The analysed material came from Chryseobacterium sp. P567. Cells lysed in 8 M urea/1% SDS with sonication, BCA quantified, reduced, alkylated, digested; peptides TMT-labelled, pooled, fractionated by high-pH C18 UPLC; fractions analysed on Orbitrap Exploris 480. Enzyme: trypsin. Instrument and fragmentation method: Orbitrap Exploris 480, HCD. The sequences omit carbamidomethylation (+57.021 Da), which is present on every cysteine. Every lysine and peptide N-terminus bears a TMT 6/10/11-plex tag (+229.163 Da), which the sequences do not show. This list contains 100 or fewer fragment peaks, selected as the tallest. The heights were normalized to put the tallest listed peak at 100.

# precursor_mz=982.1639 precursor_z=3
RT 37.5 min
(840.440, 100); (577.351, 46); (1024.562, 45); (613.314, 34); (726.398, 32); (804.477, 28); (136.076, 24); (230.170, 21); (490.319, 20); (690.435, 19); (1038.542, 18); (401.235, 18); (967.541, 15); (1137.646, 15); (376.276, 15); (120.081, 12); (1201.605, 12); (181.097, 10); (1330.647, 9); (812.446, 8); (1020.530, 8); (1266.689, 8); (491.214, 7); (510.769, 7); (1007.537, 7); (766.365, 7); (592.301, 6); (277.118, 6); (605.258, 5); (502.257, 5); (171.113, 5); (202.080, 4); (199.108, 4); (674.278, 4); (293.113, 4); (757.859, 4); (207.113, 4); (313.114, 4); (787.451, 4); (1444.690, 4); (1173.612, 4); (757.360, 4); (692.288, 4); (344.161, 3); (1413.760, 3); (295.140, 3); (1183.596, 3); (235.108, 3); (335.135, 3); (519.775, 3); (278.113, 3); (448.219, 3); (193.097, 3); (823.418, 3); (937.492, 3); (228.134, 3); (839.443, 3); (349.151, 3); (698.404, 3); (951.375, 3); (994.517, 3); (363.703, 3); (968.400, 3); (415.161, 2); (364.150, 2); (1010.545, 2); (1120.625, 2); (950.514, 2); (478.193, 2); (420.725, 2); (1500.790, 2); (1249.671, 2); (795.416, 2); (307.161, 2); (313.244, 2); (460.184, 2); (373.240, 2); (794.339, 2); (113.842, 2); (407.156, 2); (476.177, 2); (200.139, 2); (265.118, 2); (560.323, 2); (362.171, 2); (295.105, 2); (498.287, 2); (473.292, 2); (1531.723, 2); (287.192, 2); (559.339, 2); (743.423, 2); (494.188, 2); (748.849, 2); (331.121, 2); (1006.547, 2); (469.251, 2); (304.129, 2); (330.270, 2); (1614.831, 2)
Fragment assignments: 120.08 is imm. F | 136.08 is imm. Y | 171.11 is int IG | 181.10 is int PT-H2O | 199.11 is int PT | 200.14 is int LN-CO | 207.11 is int SF-CO | 228.13 is int LN | 230.17 is tag ion | 235.11 is int SF | 265.12 is int TY | 277.12 is int FE | 278.11 is int YN | 287.19 is b(1)+ | 293.11 is int YE | 335.14 is int GYN | 344.16 is int PTY-H2O | 349.15 is int NSF | 362.17 is int PTY | 364.15 is int SFE | 373.24 is a(2)+ | 376.28 is y(1)+ | 401.24 is b(2)+ | 407.16 is int YEN | 448.22 is int IGYN | 473.29 is y(2)-NH3+ | 478.19 is int ENSF | 490.32 is y(2)+ | 491.21 is int PTYE | 494.19 is int YENS | 498.29 is b(3)+ | 559.34 is y(3)-H2O+ | 560.32 is y(3)-NH3+ | 577.35 is y(3)+ | 605.26 is int PTYEN | 613.31 is b(4)+ | 690.44 is y(4)+ | 692.29 is int PTYENS | 698.40 is a(5)+ | 726.40 is b(5)+ | 787.45 is y(5)-NH3+ | 804.48 is y(5)+ | 812.45 is a(6)+ | 823.42 is b(6)-NH3+ | 840.44 is b(6)+ | 937.49 is b(7)+ | 950.51 is y(6)-NH3+ | 967.54 is y(6)+ | 1006.55 is y(7)-H2O+ | 1007.54 is y(7)-NH3+ | 1010.55 is a(8)+ | 1020.53 is b(8)-H2O+ | 1024.56 is y(7)+ | 1038.54 is b(8)+ | 1120.63 is y(8)-NH3+ | 1137.65 is y(8)+ | 1173.61 is a(9)+ | 1183.60 is b(9)-H2O+ | 1201.61 is b(9)+ | 1249.67 is y(9)-NH3+ | 1266.69 is y(9)+ | 1330.65 is b(10)+ | 1413.76 is y(10)+ | 1444.69 is b(11)+ | 1500.79 is y(11)+ | 1531.72 is b(12)+ | 1614.83 is y(12)+
Peptide call: GNPDLNPTYENSFEIGYNLSNK, probability 0.99
Chemical formula: C125[13C]8H200N30[15N]2O43
Error: +1.4 ppm
Intensity explained: 87%
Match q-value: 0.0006
From protein: TonB-dependent receptor (EU348_09535, A0A411DM21)